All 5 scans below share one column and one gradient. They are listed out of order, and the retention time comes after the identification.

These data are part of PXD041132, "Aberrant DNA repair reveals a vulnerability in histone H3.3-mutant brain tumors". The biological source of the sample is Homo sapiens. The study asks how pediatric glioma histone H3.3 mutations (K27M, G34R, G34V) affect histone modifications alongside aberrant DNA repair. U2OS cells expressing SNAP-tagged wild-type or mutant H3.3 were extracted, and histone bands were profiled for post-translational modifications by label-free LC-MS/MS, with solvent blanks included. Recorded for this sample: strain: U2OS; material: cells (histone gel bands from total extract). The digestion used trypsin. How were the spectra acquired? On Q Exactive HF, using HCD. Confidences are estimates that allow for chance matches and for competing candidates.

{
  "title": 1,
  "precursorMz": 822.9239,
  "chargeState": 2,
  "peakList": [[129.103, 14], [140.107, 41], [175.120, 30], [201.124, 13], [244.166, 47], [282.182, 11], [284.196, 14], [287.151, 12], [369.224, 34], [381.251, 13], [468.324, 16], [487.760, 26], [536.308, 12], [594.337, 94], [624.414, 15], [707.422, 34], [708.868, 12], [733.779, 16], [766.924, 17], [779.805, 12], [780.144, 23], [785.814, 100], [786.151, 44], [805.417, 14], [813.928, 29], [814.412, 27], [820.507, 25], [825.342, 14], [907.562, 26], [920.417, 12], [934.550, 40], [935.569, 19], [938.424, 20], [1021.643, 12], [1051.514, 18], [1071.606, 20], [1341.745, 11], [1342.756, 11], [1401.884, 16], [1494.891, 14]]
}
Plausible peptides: {"EVSEEHNLLPQPPR": 0.99}
Identified fragments:
- y1, 175.120
- y3, 369.224
- y5, 594.337
- y6, 707.422
- y7, 820.507
- y8, 934.550
- y9, 1071.606
- y9^2, 536.308
- y12^2, 708.868
- b7, 825.342
- b8, 938.424
- b9, 1051.514
- b8-18, 920.417
- a2, 201.124
- precursor-17^2, 814.412
Recorded at 45.1 min

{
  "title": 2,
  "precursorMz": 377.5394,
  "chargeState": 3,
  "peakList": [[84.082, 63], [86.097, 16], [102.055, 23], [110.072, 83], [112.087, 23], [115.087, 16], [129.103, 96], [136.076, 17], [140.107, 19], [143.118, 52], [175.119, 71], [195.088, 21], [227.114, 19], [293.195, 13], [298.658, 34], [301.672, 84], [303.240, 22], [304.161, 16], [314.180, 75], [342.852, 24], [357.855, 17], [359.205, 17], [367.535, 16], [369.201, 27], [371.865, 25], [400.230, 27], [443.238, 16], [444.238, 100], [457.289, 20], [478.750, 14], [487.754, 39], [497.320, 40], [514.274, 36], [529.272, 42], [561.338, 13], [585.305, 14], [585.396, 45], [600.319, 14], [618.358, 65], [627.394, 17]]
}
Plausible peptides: {"SRGVEAARER": 0.99}
Identified fragments:
- y1, 175.119
- y2, 304.161
- y5^2, 301.672
- y8^2, 444.238
- b4, 400.230
- b5, 529.272
- b9^2, 478.750
- y3-17, 443.238
- y4-17, 514.274
- y5-17, 585.305
- b2-17, 227.114
- precursor-17^3, 371.865
- imm(E), 102.055
- imm(R-17), 112.087
Recorded at 25.0 min

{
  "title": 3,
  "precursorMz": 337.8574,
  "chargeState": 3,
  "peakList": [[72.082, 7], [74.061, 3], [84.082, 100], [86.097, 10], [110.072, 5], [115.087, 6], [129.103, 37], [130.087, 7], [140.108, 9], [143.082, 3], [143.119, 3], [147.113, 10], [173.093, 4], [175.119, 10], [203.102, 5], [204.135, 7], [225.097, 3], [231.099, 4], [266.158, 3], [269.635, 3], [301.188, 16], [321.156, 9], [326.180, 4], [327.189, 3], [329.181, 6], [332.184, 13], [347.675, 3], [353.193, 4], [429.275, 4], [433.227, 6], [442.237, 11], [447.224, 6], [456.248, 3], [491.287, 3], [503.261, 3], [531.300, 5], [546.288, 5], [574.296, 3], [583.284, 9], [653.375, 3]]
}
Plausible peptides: {"KTESHKPGK": 0.99}
Identified fragments:
- y1, 147.113
- y1^2, 74.061
- y2, 204.135
- y3, 301.188
- y6, 653.375
- y6^2, 327.189
- y8^2, 442.237
- b5, 583.284
- b8^2, 433.227
- y1-18, 129.103
- y1-17, 130.087
- precursor-17^3, 332.184
- internal-SHK, 353.193
- imm(K-17), 84.082
- imm(H), 110.072
Recorded at 21.7 min

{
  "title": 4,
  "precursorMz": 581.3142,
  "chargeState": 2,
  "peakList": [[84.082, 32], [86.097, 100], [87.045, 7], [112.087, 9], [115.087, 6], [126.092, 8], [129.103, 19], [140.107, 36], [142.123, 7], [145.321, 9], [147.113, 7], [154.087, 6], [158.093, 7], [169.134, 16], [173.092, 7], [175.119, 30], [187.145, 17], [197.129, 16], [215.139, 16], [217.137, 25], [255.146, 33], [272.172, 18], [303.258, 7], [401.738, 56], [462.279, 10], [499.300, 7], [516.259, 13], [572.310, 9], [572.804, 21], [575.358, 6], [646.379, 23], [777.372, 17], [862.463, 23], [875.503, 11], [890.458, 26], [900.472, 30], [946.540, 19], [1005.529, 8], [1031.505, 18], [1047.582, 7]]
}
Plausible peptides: {"IMDRFNLPR": 0.99}
Identified fragments:
- y1, 175.119
- y2, 272.172
- y4, 499.300
- y6^2, 401.738
- b4, 516.259
- b6, 777.372
- b7, 890.458
- y1-17, 158.093
- y2-17, 255.146
- y7-17, 900.472
- y8-17, 1031.505
- a2, 217.137
- a7, 862.463
- precursor-18^2, 572.310
- precursor-17^2, 572.804
- imm(L/I), 86.097
- imm(R-17), 112.087
Recorded at 47.8 min

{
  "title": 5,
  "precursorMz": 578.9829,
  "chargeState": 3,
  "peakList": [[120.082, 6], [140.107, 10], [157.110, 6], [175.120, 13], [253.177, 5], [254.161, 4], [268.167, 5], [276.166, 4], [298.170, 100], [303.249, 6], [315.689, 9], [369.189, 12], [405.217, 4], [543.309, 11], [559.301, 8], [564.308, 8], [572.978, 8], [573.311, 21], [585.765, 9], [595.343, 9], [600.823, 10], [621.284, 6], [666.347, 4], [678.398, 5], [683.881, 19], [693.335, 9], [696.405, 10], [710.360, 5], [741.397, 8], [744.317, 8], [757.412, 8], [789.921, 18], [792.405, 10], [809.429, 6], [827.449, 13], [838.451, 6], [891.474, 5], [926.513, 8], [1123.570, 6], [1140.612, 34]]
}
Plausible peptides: {"RPDLLTMVVDYRTR": 0.99}
Identified fragments:
- y1, 175.120
- y2, 276.166
- y4^2, 298.170
- y5, 710.360
- y6, 809.429
- y6^2, 405.217
- y11^2, 683.881
- y12^2, 741.397
- y13^2, 789.921
- b2, 254.161
- b3, 369.189
- b6, 696.405
- b7, 827.449
- b8, 926.513
- b10, 1140.612
- y1-18, 157.110
- y5-17, 693.335
- y6-17, 792.405
- y7-17, 891.474
- b6-18, 678.398
- precursor-18^3, 572.978
- precursor-17^3, 573.311
Recorded at 57.3 min